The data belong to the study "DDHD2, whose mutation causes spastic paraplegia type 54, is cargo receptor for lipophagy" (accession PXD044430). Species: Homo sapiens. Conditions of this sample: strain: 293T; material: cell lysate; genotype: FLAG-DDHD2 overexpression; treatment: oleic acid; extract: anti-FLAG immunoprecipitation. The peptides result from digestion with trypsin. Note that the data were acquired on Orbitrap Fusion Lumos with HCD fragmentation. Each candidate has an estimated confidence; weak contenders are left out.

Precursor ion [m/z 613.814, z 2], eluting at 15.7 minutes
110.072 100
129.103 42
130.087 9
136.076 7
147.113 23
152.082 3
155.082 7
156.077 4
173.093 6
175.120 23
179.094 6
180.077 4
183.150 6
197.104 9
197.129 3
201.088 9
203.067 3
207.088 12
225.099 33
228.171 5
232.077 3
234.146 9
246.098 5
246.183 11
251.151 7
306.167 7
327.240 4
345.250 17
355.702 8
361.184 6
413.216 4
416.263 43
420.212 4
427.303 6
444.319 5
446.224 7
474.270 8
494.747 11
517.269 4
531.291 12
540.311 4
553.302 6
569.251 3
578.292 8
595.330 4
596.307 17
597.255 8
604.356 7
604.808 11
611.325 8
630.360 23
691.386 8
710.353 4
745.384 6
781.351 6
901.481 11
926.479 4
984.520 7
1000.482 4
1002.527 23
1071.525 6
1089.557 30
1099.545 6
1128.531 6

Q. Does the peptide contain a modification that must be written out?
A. None.

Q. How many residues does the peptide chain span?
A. It contains 11 residues.

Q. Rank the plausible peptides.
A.
1. HSTGVDVDLQR (near certain)

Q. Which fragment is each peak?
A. 110.072 -> imm H, 175.120 -> y1, 197.104 -> a2, 207.088 -> b2-H2O, 225.099 -> b2, 416.263 -> y3, 531.291 -> y4, 604.808 -> prec-H2O++, 630.360 -> y5, 745.384 -> y6, 901.481 -> y8, 984.520 -> y9-H2O, 1002.527 -> y9, 1089.557 -> y10